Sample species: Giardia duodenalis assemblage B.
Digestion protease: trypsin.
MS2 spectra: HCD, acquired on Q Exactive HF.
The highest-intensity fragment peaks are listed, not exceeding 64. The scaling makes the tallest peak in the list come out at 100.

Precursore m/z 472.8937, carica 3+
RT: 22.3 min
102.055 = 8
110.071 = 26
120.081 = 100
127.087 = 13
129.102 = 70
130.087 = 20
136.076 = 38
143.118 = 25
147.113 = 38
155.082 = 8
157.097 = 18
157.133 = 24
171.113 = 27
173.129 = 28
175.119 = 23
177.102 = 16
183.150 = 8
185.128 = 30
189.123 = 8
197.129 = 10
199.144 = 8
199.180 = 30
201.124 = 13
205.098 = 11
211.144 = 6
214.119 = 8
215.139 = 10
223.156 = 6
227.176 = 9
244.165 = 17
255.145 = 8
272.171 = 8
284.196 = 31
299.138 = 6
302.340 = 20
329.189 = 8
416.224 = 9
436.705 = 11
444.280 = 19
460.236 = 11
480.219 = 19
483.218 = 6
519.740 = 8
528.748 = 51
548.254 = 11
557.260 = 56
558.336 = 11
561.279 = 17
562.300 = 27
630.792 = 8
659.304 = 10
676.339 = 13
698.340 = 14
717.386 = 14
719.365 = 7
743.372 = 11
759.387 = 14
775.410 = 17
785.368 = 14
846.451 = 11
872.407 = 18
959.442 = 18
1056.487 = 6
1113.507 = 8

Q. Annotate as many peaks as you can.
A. Imm-F = 120.081, a2 = 129.102, y11 2+ = 557.260, y10 2+ = 528.748, Imm-H = 110.071, y1 = 175.119, y9 2+ = 480.219, y9 = 959.442, b2 = 157.097, y8 = 872.407, y5 = 561.279, int. GF-CO = 177.102, y7 = 785.368, y6 = 698.340, int. GP-CO = 127.087, y4 = 460.236, int. GF = 205.098, y8 2+ = 436.705, y11-H2O 2+ = 548.254, y13 2+ = 659.304, int. GP = 155.082, y3 = 329.189, y12 2+ = 630.792, y10-H2O 2+ = 519.740, y11 = 1113.507, y2-NH3 = 255.145, y2 = 272.171, y10 = 1056.487

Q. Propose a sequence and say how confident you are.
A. VGFGPSSSHTMGPR
Probability: 99%